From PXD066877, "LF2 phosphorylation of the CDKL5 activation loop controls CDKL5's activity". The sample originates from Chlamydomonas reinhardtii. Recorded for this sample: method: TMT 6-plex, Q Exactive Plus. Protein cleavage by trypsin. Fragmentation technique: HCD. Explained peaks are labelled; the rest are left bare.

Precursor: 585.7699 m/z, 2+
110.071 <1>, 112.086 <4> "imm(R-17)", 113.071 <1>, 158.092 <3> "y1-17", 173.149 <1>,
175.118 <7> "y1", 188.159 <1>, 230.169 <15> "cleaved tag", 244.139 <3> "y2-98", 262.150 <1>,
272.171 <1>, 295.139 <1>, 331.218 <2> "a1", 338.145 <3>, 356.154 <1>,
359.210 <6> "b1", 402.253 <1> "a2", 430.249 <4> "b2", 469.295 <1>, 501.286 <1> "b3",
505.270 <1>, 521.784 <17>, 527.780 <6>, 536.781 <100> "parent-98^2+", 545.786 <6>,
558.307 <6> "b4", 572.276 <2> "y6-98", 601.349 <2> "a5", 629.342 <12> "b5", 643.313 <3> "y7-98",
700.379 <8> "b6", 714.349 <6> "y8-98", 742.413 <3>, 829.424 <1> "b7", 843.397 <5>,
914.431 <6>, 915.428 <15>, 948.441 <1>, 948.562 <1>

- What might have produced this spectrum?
  (tmt)-EAAGAAES(ph)R [0.99]

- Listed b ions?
  b1, b2, b3, b4, b5, b6 and b7.